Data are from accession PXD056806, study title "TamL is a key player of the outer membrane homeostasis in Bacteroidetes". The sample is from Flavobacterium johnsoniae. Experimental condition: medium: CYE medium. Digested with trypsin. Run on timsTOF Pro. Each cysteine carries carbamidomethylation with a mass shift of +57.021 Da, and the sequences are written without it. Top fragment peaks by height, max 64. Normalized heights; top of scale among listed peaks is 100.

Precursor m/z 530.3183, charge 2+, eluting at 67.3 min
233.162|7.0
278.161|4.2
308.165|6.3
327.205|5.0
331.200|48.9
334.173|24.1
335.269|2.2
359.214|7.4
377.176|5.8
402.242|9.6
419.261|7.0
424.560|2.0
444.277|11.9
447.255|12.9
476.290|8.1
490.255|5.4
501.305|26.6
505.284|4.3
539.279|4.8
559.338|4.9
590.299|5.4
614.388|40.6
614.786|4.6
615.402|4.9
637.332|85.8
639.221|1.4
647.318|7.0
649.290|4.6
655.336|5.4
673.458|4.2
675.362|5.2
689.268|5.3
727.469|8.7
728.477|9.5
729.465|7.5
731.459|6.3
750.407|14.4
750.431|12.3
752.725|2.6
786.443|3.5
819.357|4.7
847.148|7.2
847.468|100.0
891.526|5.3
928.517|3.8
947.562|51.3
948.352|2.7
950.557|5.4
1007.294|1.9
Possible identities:
- IVPIFISDR - 90%
PTMs: none; Formula: C50H82N12O13; Monoisotopic mass: 1058.6124 Da; Share of listed intensity explained: 34%; Backbone bonds with an ion: 5 of 8; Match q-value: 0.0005; Protein match: Predicted thiol-disulfide oxidoreductase YuxK, DCC family (SAMN05444388_11071, A0A1M5SNP4); Position in protein: 98-106; Species: Flavobacterium johnsoniae
Labelled peaks: 847.47 (y7) | 637.33 (y5) | 750.41 (y6) | 377.18 (y3) | 490.26 (y4) | 928.52 (y8-H2O)
Likely interfering peptide: IGYILGLPSK/2 at m/z 530.82, with 334.17 (b3) | 444.28 (y4) | 447.26 (b4) | 614.39 (y6) | 727.47 (y7)